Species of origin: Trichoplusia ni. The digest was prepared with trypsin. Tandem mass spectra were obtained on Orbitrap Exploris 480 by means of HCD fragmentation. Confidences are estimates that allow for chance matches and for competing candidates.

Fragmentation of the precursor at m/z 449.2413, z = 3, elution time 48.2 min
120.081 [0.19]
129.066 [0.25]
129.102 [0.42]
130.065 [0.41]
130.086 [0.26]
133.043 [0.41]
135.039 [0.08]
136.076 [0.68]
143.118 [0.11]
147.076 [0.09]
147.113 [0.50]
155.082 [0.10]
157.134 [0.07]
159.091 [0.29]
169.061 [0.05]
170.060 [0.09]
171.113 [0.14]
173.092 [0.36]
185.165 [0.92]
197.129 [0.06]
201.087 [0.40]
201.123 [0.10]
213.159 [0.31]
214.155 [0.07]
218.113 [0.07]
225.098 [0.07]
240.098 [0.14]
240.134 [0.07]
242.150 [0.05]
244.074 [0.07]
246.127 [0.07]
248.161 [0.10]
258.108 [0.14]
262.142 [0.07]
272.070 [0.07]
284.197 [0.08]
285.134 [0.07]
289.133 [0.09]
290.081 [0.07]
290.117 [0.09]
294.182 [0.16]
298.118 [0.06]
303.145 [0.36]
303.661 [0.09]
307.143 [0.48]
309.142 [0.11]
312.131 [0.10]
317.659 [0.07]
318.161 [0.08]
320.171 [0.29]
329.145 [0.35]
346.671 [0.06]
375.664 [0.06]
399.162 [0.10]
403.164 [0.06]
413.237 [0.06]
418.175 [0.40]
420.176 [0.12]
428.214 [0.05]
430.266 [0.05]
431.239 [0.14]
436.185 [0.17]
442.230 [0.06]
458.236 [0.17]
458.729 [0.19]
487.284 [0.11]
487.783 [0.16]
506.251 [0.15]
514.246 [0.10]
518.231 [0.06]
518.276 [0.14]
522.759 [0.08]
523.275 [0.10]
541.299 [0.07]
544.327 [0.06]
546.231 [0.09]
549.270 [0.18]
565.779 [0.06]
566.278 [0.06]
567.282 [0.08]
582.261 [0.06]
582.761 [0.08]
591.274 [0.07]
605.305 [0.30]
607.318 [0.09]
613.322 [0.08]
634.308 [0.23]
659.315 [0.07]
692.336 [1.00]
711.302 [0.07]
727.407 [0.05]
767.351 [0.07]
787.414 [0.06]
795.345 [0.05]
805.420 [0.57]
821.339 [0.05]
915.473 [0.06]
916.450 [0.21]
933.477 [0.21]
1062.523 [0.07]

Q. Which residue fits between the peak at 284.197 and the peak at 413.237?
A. The spacing of 129.040 matches glutamate (E), whose residue mass is 129.043.

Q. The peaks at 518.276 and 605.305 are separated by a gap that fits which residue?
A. The gap amounts to 87.029; the matching residue is serine (S) at residue mass 87.032.

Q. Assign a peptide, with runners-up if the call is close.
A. IVAEQLSSSHFK
Certainty: very high

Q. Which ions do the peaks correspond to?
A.
m/z 120.08: imm F
m/z 129.10: y1-H2O
m/z 130.09: y1-NH3
m/z 147.11: y1
m/z 185.17: a2
m/z 213.16: b2
m/z 284.20: b3
m/z 294.18: y2
m/z 312.13: int(SSH)
m/z 329.15: int(AEQ)
m/z 346.67: y6^2+
m/z 399.16: int(SSSH)
m/z 413.24: b4
m/z 428.21: int(VAEQ)
m/z 431.24: y3
m/z 442.23: int(AEQL)
m/z 458.24: y8-H2O^2+
m/z 458.73: y8-NH3^2+
m/z 518.28: y4
m/z 522.76: y9-H2O^2+
m/z 541.30: b5
m/z 567.28: y10^2+
m/z 605.31: y5
m/z 692.34: y6
m/z 787.41: y7-H2O
m/z 805.42: y7
m/z 915.47: b9
m/z 916.45: y8-NH3
m/z 933.48: y8
m/z 1062.52: y9

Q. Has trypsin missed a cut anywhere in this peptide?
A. No missed sites.